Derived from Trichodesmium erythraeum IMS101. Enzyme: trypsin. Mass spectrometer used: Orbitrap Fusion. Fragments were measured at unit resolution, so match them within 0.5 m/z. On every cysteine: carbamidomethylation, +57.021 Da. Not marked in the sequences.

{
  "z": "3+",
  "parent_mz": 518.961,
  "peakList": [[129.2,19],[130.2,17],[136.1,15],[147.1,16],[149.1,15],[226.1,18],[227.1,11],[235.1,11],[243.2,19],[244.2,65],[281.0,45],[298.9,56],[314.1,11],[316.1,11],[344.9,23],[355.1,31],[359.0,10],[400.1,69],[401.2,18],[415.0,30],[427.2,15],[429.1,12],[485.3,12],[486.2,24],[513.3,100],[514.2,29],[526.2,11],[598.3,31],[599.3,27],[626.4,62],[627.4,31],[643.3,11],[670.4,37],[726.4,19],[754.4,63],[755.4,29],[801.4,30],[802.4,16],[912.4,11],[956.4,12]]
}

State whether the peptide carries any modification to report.
No, nothing to report.

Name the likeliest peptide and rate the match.
RNEILQMALLEPK
Conf.: very high
Close rivals: none

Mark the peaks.
b2 2+ (136.1) | y1 (147.1) | y2-H2O (226.1) | a2 (243.2) | y2 (244.2) | b5 2+ (314.1) | y3-H2O (355.1) | b3 (400.1) | a4 (485.3) | y4 (486.2) | a5 (598.3) | y5 (599.3) | b5 (626.4) | b5 isotope (627.4) | y11 2+ (643.3) | y6 (670.4) | b6 (754.4) | b6 isotope (755.4) | y7 (801.4) | y7 isotope (802.4) | y8-NH3 (912.4) | b8 (956.4)